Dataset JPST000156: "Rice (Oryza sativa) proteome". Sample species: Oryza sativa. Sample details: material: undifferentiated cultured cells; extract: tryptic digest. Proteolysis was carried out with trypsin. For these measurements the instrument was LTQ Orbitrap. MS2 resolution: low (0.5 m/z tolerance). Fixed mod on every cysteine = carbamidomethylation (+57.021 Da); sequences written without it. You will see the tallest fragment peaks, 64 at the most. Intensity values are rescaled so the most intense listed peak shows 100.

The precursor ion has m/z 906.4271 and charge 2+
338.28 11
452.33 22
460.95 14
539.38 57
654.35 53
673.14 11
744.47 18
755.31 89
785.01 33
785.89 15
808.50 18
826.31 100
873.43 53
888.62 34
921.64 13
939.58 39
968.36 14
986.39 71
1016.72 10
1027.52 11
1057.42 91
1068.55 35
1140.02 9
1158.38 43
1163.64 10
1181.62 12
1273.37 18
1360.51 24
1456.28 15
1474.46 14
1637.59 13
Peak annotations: 338.28 y2 +YR; 452.33 y3 +N; 539.38 y4 +S; 654.35 y5 +D; 755.31 y6 +T; 826.31 y7 +A; 939.58 y8 +I; 1068.55 y9 +E; 1181.62 y10 +L; 744.47 b7; 873.43 b8 +E; 986.39 b9 +I; 1057.42 b10 +A; 1158.38 b11 +T; 1273.37 b12 +D; 1360.51 b13 +S; 1474.46 b14 +N; 1637.59 b15 +Y; 1163.64 y10-H2O; 968.36 b9-H2O
Putative peptide: GMLEEALEIATDSNYR (0.99)
Formula: C76H122N20O29S | Monoisotopic mass: 1810.8407 Da | Precursor error: -0.6 ppm | Measured neutral mass: 1810.840 Da